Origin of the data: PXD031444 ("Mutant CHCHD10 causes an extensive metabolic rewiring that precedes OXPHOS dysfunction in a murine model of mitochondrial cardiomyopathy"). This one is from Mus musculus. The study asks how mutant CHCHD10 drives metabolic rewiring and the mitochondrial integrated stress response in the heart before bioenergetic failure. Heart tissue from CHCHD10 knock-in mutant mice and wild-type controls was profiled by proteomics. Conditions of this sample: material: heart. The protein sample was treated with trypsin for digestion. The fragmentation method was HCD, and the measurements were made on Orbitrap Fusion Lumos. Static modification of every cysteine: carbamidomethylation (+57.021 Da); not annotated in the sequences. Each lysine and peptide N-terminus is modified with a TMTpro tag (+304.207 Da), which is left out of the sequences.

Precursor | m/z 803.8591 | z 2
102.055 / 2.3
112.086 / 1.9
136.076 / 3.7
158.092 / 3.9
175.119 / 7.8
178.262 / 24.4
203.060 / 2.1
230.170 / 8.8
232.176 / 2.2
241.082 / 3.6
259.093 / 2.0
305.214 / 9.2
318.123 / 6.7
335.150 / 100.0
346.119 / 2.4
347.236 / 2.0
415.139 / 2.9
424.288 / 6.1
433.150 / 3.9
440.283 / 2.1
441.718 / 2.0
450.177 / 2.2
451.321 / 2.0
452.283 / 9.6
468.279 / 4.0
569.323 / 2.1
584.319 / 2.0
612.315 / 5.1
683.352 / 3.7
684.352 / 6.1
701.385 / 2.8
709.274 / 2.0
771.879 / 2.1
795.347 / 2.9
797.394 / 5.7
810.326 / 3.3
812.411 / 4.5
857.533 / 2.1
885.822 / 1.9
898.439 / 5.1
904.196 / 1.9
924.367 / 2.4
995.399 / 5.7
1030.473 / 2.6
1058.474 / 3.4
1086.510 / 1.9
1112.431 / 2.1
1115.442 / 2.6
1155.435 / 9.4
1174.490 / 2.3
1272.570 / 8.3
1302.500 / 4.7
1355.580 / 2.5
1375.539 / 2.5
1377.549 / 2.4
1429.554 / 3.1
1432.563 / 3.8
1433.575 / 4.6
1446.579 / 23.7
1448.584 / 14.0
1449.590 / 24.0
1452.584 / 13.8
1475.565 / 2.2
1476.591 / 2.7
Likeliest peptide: FCANTCVDCR (0.99)
Molecular formula: C58[13C]7H104N18[15N]2O21S3
Theoretical neutral mass: 1605.7023 Da
Protein: Four and a half LIM domains protein 1 (Fhl1, P97447)
Residues: 35-44
Measured neutral mass: 1605.704 Da
Residues the ladder does not order: none
Explained peaks: 112.09 -> imm R-NH3, 158.09 -> y_1-NH3, 175.12 -> y_1, 305.21 -> cleaved tag, 318.12 -> y_2-NH3, 335.15 -> y_2, 346.12 -> internal-CAN, 424.29 -> a_1, 433.15 -> y_3-NH3, 450.18 -> y_3, 452.28 -> b_1, 584.32 -> a_2, 612.32 -> b_2, 683.35 -> b_3, 709.27 -> y_5, 795.35 -> parent-NH3 2+, 797.39 -> b_4, 810.33 -> y_6, 898.44 -> b_5, 924.37 -> y_7, 995.40 -> y_8, 1030.47 -> a_6, 1058.47 -> b_6, 1155.44 -> y_9, 1272.57 -> b_8